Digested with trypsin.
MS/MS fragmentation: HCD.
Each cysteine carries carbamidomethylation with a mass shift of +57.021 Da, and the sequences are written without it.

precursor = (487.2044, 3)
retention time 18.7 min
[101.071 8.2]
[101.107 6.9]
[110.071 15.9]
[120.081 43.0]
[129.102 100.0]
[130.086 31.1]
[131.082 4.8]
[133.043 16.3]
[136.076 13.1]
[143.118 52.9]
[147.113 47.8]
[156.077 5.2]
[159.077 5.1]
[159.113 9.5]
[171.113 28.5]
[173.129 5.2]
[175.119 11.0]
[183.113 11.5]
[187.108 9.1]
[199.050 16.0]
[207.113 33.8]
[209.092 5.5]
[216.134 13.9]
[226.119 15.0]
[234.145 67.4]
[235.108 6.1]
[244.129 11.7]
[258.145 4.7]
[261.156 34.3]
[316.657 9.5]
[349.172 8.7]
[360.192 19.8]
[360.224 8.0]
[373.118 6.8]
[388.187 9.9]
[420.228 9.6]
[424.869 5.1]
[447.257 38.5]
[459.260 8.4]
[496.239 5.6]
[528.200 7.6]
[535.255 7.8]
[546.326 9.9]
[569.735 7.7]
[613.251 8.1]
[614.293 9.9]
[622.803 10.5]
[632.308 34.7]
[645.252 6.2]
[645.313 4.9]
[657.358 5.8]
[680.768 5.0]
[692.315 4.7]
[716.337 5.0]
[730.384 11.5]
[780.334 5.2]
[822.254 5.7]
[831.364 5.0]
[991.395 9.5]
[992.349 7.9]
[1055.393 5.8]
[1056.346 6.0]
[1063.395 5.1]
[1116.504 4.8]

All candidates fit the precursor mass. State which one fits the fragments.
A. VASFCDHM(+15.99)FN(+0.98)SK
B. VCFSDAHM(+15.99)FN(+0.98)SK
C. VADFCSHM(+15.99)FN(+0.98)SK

VASFCDHM(+15.99)FN(+0.98)SK, option A. In terms of matched b and y ions, the counts are 11 for A, 6 for B and 8 for C.

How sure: strong, 90%
Alternative assignments: VASFCDH(+15.99)MFN(+0.98)SK (very weak, 10%)
Peak labels (first sequence): K immonium = 101.107, H immonium = 110.071, F immonium = 120.081, y(1)-H2O = 129.102, y(1)-NH3 = 130.086, C(cam) immonium = 133.043, a(2) = 143.118, y(1) = 147.113, b(2) = 171.113, y(2)-H2O = 216.134, y(2) = 234.145, b(3) = 258.145, y(3) = 349.172, y(4) = 496.239, y(8)^2 = 528.200, y(10)-CH4SO^2 = 613.251, y(10)^2 = 645.252, y(11)^2 = 680.768, y(6)-CH4SO = 716.337, y(6) = 780.334, y(7)-CH4SO = 831.364, y(8)-CH4SO = 991.395, y(8) = 1055.393